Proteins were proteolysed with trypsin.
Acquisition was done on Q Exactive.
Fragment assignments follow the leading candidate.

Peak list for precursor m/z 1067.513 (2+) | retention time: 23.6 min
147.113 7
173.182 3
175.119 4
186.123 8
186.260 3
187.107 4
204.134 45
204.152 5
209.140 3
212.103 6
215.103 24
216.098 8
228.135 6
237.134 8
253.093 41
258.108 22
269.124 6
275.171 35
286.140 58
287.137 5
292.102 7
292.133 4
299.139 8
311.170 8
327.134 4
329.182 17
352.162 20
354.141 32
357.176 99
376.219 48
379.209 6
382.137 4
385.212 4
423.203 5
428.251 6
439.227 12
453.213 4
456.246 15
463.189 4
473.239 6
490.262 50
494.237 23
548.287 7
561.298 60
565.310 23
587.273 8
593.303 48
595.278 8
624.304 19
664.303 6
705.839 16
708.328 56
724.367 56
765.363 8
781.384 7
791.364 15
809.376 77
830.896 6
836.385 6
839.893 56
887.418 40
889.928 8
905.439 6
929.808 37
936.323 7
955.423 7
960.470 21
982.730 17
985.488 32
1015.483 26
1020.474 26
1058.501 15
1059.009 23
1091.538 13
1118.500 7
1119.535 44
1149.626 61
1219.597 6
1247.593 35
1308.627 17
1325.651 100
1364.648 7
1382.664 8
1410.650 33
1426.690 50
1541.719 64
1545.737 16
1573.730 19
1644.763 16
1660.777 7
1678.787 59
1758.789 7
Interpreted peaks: 147.113 (y1 +K), 204.134 (y2 +G), 275.171 (y3 +A), 376.219 (y4 +T), 490.262 (y5 +N), 561.298 (y6 +A), 724.367 (y7 +Y), 887.418 (y8 +Y), 1015.483 (y9 +Q), 1325.651 (y12 +PNV), 1426.690 (y13 +T), 1541.719 (y14 +D), 1678.787 (y15 +H), 839.893 (y15(2+)), 960.470 (y18(2+) +AAV), 215.103 (b2 +VD), 286.140 (b3 +A), 357.176 (b4 +A), 456.246 (b5 +V), 593.303 (b6 +H), 708.328 (b7 +D), 809.376 (b8 +T), 1020.474 (b10 +PN), 1119.535 (b11 +V), 1247.593 (b12 +Q), 624.304 (b12(2+)), 1410.650 (b13 +Y), 705.839 (b13(2+)), 1573.730 (b14 +Y), 1644.763 (b15 +A), 1758.789 (b16 +N), 186.123 (y2-H2O), 473.239 (y5-NH3), 1308.627 (y12-NH3), 1660.777 (y15-H2O), 830.896 (y15-H2O(2+)), 791.364 (b8-H2O), 187.107 (a2), 329.182 (a4), 428.251 (a5), 565.310 (a6), 781.384 (a8), 1219.597 (a12), 1382.664 (a13), 1545.737 (a14), 1058.501 (precursor-H2O(2+)), 1059.009 (precursor-NH3(2+)), 209.140 (int. VH-CO), 212.103 (int. PN), 216.098 (int. NT), 228.135 (int. VQ), 237.134 (int. VH), 253.093 (int. HD), 258.108 (int. DAA), 299.139 (int. YY-CO), 311.170 (int. PNV), 327.134 (int. YY), 352.162 (int. VHD), 354.141 (int. HDT), 379.209 (int. AAVH), 439.227 (int. PNVQ)
Match: VDAAVHDTPNVQYYANTAGK - almost certain
Mods: none; Theoretical neutral mass: 2133.0127 Da; Bonds covered: 17 of 19; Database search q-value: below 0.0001; Precursor neutral mass: 2133.011 Da; Residues whose order the peaks leave open: V1-D2, P9-N10